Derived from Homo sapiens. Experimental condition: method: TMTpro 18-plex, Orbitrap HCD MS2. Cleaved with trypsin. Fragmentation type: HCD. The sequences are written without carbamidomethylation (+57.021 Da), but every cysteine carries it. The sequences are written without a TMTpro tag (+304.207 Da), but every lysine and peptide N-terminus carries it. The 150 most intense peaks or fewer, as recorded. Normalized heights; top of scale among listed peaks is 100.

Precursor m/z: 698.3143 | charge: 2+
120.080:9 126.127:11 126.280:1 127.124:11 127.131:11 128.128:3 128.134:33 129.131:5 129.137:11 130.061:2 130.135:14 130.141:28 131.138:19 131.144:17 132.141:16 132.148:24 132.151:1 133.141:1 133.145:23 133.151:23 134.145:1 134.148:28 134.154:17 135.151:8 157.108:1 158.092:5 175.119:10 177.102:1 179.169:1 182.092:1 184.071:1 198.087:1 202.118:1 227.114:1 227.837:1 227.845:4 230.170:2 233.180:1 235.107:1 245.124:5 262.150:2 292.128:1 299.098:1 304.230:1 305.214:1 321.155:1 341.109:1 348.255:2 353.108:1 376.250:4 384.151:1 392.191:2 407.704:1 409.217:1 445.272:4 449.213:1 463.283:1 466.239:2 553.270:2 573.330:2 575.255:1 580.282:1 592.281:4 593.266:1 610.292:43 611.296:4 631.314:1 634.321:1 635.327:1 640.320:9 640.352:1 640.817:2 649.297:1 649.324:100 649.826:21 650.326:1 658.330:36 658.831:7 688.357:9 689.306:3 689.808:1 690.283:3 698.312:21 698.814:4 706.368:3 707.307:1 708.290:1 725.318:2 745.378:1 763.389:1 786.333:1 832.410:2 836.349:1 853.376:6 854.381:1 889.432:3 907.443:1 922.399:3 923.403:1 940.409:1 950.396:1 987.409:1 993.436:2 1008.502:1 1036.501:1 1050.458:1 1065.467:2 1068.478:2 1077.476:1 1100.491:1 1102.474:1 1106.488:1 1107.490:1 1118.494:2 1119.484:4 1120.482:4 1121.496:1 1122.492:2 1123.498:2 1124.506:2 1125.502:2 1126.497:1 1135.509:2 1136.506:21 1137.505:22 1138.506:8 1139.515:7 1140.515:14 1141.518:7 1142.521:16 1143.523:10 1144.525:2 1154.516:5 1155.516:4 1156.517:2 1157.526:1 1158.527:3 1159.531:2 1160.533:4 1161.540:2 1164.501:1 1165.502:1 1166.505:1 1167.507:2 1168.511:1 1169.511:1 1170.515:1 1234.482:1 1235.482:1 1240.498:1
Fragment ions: y1 +R = 175.119, y2 +S = 262.150, y3 +F = 409.217, y4 +G = 466.239, y5 +S = 553.270, y6 +G = 610.292, y7 +D = 725.318, y8 +Q = 853.376, b1 +A = 376.250, b4 +S[Phospho]QD = 786.333, b7 +GSG = 987.409, y1-H2O = 157.108, y1-NH3 = 158.092, y2-NH3 = 245.124, y3-NH3 = 392.191, y4-NH3 = 449.213, y6-H2O = 592.281, y6-NH3 = 593.266, y7-H2O = 707.307, y7-NH3 = 708.290, y8-NH3 = 836.349, y9-H3PO4 = 922.399, b2-H3PO4 = 445.272, b3-H3PO4 = 573.330, b4-H3PO4 = 688.357, b5-H3PO4 = 745.378, b6-H3PO4 = 832.410, b7-H3PO4 = 889.432, b8-H3PO4 = 1036.501, a1 = 348.255, p-H3PO4²⁺ = 649.324, p-H2O²⁺ = 689.306, p²⁺ = 698.312, int. FS = 235.107, int. SGF = 292.128, imm F = 120.080, whole tag = 305.214, reporter = 126.127, reporter = 127.124, reporter = 127.131, reporter = 128.128, reporter = 128.134, reporter = 129.131, reporter = 129.137, reporter = 130.135, reporter = 130.141, reporter = 131.138, reporter = 131.144, reporter = 132.141, reporter = 132.148, reporter = 132.151, reporter = 133.141, reporter = 133.145, reporter = 133.151, reporter = 134.145, reporter = 134.148, reporter = 134.154, reporter = 135.151, y6 iso1 = 611.296, p-H3PO4²⁺ iso1 = 649.826, p-H3PO4²⁺ iso2 = 650.326, p-H2O²⁺ iso1 = 689.808, p²⁺ iso1 = 698.814, y8 iso1 = 854.381, y9-H3PO4 iso1 = 923.403
Potential peptides:
- AS[Phospho]QDGSGFSR - 99%
Mods: phosphorylation on S2; Chemical formula: C48[13C]7H88N15[15N]2O23P; Precursor error: -0.8 ppm; Species: Homo sapiens; Precursor neutral mass: 1394.614 Da; Residues the ladder does not order: none